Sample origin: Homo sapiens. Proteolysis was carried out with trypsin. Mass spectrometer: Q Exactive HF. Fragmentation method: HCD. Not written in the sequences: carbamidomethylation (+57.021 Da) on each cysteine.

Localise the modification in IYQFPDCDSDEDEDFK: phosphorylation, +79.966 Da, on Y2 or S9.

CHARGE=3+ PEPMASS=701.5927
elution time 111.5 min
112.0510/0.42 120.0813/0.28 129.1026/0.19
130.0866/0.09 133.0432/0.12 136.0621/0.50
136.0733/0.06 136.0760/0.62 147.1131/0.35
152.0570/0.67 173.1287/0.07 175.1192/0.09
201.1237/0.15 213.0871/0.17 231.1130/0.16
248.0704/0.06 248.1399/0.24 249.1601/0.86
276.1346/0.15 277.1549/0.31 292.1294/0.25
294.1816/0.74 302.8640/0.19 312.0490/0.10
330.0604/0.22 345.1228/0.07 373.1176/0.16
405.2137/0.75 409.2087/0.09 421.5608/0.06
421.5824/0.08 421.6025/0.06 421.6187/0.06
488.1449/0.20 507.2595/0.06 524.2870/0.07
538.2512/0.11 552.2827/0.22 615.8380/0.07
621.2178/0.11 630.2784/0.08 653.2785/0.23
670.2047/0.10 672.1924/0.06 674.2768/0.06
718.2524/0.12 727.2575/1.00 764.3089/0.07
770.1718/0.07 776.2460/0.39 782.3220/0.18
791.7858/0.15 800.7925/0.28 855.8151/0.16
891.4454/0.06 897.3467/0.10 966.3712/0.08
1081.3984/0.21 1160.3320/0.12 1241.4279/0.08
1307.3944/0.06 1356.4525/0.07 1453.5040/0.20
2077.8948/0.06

The modification is assigned to S9: IYQFPDCDS[+79.9663]DEDEDFK. With the modification on S9 there is a fit to b3 at 405.2137, b4 at 552.2827 and y12(2+) at 776.2460; with it on Y2 there is not.

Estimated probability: 99%
Peak assignments: 147.1131 [y1 +K], 294.1816 [y2 +F], 409.2087 [y3 +D], 538.2512 [y4 +E], 653.2785 [y5 +D], 782.3220 [y6 +E], 897.3467 [y7 +D], 670.2047 [y10(2+) +CDS[+79.9663]], 776.2460 [y12(2+) +PD], 277.1549 [b2 +IY], 405.2137 [b3 +Q], 552.2827 [b4 +F], 129.1026 [y1-H2O], 130.0866 [y1-NH3], 764.3089 [y6-H2O], 966.3712 [y8-H3PO4], 1081.3984 [y9-H3PO4], 1241.4279 [y10-H3PO4], 621.2178 [y10-H3PO4(2+)], 1356.4525 [y11-H3PO4], 1453.5040 [y12-H3PO4], 727.2575 [y12-H3PO4(2+)], 800.7925 [y13-H3PO4(2+)], 249.1601 [a2], 524.2870 [a4], 213.0871 [int(PD)], 248.1399 [int(QF-CO)], 276.1346 [int(QF)], 292.1294 [int(YQ)], 373.1176 [int(PDC)], 488.1449 [int(PDCD)], 770.1718 [int(PDCDS[+79.9663]D)], 120.0813 [imm(F)], 133.0432 [imm(C(cam))], 136.0760 [imm(Y)]